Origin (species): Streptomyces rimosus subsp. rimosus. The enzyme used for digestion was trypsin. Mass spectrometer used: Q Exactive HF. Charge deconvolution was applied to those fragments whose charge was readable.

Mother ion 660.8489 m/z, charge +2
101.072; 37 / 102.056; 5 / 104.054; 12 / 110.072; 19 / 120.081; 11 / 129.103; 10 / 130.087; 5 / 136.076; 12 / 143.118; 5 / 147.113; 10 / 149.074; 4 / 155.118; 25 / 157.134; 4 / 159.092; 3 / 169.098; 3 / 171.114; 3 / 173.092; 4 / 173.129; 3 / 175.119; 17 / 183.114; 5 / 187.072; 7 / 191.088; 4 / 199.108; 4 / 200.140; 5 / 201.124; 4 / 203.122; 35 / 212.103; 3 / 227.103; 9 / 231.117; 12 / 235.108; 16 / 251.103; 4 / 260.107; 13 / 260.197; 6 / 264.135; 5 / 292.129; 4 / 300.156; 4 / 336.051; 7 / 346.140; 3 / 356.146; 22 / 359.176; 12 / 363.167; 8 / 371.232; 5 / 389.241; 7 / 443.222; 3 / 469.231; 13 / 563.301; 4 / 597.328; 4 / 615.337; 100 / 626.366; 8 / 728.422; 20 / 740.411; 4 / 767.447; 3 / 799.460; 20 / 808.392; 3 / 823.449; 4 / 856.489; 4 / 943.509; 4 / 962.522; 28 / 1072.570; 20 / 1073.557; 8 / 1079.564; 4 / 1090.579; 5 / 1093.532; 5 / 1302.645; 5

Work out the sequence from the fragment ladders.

The precursor, m/z 660.8489 with charge state 2+, has neutral mass 1319.683 Da.

For the y series, read from the C-terminus and start from water plus a proton (19.018):
y1 147.113: +128.095 = K
y2 260.197: +113.084 = L/I
y3 389.241: +129.044 = E
y5 615.337: +226.096 = tentatively E + P, order unknown
y6 728.422: +113.085 = L/I
y7 799.460: +71.038 = A
y8 962.522: +163.062 = Y
y9 1090.579: +128.057 = Q
MH+ - last y ion: 230.11 = tentatively M + V, order unknown

b fragments, read from the N-terminus, starting with one proton (1.007):
b2 231.117: +230.110 = tentatively E + T, or M + V, order unknown
b3 359.176: +128.059 = Q

The steps fix (230.110 Da)QYAL(226.096 Da)ELK, where a mass stands for residues that they leave open. L is written for L/I.

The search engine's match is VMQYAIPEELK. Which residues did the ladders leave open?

230.110 Da is VM, whose residues add up to 230.109.
226.096 Da is PE, whose residues add up to 226.095.
Total: 1319.680 Da calculated, 1319.683 Da from the precursor.

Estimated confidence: 99%
Labelled peaks: 101.072 = imm. Q | 102.056 = imm. E | 104.054 = imm. M | 129.103 = y1-H2O | 130.087 = y1-NH3 | 136.076 = imm. Y | 147.113 = y1 | 199.108 = int(PE-CO) | 203.122 = a2 | 227.103 = int(PE) | 231.117 = b2 | 235.108 = int(YA) | 260.107 = int(MQ) | 260.197 = y2 | 264.135 = int(QY-CO) | 292.129 = int(QY) | 356.146 = int(PEE) | 359.176 = b3 | 363.167 = int(QYA) | 371.232 = y3-H2O | 389.241 = y3 | 469.231 = int(IPEE) | 597.328 = y5-H2O | 615.337 = y5 | 728.422 = y6 | 799.460 = y7 | 962.522 = y8 | 1072.570 = y9-H2O | 1073.557 = y9-NH3 | 1090.579 = y9